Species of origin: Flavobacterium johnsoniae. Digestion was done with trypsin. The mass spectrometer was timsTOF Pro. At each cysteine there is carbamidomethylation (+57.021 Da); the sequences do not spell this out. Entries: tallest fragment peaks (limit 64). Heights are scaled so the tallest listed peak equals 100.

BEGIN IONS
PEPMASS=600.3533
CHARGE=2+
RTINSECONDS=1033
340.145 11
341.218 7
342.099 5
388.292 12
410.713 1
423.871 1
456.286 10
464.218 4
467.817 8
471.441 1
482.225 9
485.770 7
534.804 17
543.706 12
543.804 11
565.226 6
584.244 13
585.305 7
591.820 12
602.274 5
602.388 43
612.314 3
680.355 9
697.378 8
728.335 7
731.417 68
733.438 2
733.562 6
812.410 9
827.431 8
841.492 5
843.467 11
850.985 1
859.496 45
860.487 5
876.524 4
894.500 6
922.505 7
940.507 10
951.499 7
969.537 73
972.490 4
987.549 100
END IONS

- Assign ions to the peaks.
  y3	388.292
y5	602.388
y6	731.417
y7	859.496
y8	987.549
y9^2	543.804
b3	341.218
b6	697.378
b7	812.410
b8	940.507
y7-18	841.492
y8-18	969.537
y8-17^2	485.770
y9-18^2	534.804
b6-17	680.355
b8-18	922.505

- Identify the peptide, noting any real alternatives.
  IVQQEVDKIK (0.99)

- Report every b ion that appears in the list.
  b3, b6, b7 and b8.